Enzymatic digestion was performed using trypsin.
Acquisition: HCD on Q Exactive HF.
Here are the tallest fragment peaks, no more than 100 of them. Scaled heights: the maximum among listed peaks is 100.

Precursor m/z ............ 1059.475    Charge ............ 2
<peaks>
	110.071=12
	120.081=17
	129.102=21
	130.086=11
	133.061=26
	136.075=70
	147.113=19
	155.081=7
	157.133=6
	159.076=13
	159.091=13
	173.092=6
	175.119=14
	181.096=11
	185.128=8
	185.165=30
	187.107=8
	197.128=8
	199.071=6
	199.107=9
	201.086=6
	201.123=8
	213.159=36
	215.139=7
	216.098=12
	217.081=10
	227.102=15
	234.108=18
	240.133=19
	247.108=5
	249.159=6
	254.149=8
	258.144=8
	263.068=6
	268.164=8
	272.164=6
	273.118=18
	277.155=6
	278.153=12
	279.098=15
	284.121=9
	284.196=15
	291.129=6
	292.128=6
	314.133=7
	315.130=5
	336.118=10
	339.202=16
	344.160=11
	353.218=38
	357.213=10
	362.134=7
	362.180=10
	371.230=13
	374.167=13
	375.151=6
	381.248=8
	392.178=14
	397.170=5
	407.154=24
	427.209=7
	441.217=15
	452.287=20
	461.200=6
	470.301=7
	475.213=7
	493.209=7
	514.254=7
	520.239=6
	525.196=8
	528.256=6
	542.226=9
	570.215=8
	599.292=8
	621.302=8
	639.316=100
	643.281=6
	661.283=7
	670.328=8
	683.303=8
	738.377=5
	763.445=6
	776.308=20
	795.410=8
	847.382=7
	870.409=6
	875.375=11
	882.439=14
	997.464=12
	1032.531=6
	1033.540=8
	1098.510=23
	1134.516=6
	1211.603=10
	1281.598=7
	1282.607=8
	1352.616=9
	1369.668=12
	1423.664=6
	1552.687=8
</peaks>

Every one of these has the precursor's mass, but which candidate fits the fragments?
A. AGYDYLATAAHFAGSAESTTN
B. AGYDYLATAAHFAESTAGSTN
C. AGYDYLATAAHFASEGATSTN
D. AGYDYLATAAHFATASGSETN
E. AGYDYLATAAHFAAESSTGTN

E.

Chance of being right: 99%
Fragment assignments: imm. H (110.071) | imm. F (120.081) | y(1) (133.061) | imm. Y (136.075) | y(2)-H2O (216.098) | y(2)-NH3 (217.081) | y(2) (234.108) | y(3)-H2O (273.118) | y(3) (291.129) | b(3) (292.128) | internal GYD (336.118) | internal LATA (357.213) | y(4)-H2O (374.167) | y(4)-NH3 (375.151) | y(4) (392.178) | b(4) (407.154) | internal AAHF (427.209) | y(5)-H2O (461.200) | a(5) (542.226) | b(5) (570.215) | b(6) (683.303) | y(17)-H2O²⁺ (847.382) | b(10) (997.464) | b(11) (1134.516) | b(12) (1281.598) | b(12)+i (1282.607) | b(13) (1352.616) | b(14) (1423.664) | b(15) (1552.687)